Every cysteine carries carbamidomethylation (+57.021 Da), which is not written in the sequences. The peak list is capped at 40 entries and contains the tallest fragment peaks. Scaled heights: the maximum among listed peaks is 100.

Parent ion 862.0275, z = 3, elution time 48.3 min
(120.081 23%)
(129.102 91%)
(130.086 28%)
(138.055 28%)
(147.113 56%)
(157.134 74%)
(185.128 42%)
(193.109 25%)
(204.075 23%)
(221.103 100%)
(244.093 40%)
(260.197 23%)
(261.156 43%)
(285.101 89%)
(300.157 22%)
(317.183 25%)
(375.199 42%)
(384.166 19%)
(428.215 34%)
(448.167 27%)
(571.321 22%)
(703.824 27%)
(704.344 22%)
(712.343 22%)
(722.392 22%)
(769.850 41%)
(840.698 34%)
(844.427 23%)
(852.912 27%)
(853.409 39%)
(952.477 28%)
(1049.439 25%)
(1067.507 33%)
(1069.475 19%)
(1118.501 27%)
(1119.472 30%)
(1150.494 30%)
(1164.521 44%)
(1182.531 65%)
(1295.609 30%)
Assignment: M[Oxidation]HYEDNPTDHDHM[Oxidation]FFFLNNK 0.90
Precursor mass error: +0.9 ppm | Matched intensity: 40% | Measured neutral mass: 2583.061 Da | Residues whose order the peaks leave open: M1-H2, E4-L17
Matched peaks: 120.081: imm(F), 129.102: y1-H2O, 130.086: y1-NH3, 147.113: y1, 221.103: b2-CH4SO, 261.156: y2, 285.101: b2, 375.199: y3, 384.166: b3-CH4SO, 448.167: b3, 840.698: precursor-CH4SO+++, 1150.494: y18++

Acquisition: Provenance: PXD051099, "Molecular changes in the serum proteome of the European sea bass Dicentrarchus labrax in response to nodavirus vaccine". Origin (species): Dicentrarchus labrax. Sample conditions: material: blood serum. Enzymatic digestion was performed using trypsin. Spectra from Orbitrap Exploris 480.